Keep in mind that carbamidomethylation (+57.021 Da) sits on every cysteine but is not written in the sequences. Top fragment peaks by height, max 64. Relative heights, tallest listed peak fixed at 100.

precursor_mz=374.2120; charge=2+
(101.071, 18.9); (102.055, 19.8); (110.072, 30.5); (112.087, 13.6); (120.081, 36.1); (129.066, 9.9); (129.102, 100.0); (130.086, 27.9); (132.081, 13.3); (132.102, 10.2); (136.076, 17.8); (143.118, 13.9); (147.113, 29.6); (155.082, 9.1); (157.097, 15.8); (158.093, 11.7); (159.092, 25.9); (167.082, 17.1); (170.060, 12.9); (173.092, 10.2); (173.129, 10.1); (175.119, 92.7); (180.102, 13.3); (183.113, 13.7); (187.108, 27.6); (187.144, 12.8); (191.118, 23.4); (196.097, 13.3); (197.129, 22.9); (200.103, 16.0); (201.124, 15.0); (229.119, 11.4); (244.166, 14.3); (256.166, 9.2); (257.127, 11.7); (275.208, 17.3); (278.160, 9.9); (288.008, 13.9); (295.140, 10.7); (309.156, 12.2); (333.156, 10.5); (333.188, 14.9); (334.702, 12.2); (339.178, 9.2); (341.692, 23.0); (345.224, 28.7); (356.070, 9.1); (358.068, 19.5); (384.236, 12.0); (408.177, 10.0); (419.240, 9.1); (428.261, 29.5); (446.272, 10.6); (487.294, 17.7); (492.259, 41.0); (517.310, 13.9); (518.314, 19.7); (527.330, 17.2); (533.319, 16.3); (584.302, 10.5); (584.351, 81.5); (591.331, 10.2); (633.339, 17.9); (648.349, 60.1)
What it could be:
* VGVM(+15.99)GIR (near certain)
PTMs: oxidation on M4
Calculated mass: 746.4109 Da
Precursor error: -1.9 ppm
Bonds covered: 5 of 6
Residues whose order the peaks leave open: G5-I6
Fragment matches:
- immonium R-NH3, 112.09
- a2, 129.10
- b2, 157.10
- y1-NH3, 158.09
- y1, 175.12
- b3, 256.17
- y3, 345.22
- y4-CH4SO, 428.26
- y4, 492.26
- y5-CH4SO, 527.33
- y6-CH4SO, 584.35
- y5, 591.33
- y6, 648.35

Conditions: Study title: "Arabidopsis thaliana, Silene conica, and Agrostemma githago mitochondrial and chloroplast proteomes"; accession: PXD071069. The study asks how loss of mitochondrial tRNA and ribosomal protein genes has reshaped the mitochondrial translation machinery, by comparing proteomes of purified mitochondria, purified chloroplasts and total leaf tissue across flowering plants with different mitochondrial gene content. Two biological replicates were taken per species and sample type. This subset holds the Arabidopsis thaliana purified chloroplast replicates. Sample details: organism: Arabidopsis thaliana; strain: Col-0; material: purified chloroplasts from rosette leaves; time: about 9 weeks after sowing; medium: potting mix, short day (10 h light); extract: PreOmics iST lysis, S-trap tryptic digest. Digested with trypsin. The peptide ions were fragmented by HCD; the mass spectrometer was Q Exactive HF.